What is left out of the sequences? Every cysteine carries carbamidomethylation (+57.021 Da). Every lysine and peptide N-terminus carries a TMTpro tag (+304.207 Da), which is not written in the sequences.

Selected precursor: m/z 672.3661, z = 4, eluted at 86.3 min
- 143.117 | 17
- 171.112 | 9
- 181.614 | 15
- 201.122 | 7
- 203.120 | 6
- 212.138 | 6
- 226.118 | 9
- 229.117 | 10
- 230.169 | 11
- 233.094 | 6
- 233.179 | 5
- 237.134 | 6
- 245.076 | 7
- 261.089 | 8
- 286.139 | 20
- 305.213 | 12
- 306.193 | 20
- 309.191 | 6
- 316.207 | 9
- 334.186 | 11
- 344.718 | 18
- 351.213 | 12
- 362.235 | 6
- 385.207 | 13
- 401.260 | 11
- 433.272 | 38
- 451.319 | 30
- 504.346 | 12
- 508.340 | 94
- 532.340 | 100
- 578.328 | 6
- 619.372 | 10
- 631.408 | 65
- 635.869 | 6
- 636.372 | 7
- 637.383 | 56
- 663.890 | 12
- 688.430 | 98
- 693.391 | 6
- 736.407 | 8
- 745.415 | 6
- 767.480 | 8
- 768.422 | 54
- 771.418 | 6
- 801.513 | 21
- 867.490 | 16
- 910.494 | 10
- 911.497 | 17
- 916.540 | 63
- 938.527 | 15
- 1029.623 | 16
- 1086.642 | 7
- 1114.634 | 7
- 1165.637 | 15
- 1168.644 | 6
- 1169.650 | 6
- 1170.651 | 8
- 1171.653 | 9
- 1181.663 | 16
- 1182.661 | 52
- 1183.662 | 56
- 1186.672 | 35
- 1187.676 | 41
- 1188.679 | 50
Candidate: GAVVGIDLGTTNSCVAVMEGK (99%)
Chemical formula: C102[13C]14H198N26[15N]4O37S2 | Calculated monoisotopic mass: 2685.4327 Da | Error: +1.0 ppm | From protein: Stress-70 protein, mitochondrial (HSPA9, P38646) | Residues: 53-73 | Residues whose order the peaks leave open: T10-V15
Ion assignments: [(143.12, "int AV-CO"), (171.11, "int AV"), (201.12, "int ID-CO"), (229.12, "int ID"), (233.09, "int ME-CO"), (261.09, "int ME"), (286.14, "int GID"), (305.21, "tag ion"), (362.24, "b1"), (385.21, "int VGID"), (433.27, "b2"), (451.32, "y1"), (504.35, "a3"), (508.34, "y2"), (532.34, "b3"), (619.37, "y3-H2O"), (631.41, "b4"), (637.38, "y3"), (688.43, "b5"), (768.42, "y4"), (801.51, "b6"), (867.49, "y5"), (916.54, "b7"), (938.53, "y6"), (1029.62, "b8"), (1086.64, "b9")]

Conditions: The specimen is from Homo sapiens. Sample conditions: strain: RPE1; material: cells; tmt mix: wild type and Cdh1 mutant, barasertib and untreated. Enzyme: trypsin. Tandem mass spectra were obtained on Orbitrap Eclipse by means of HCD fragmentation.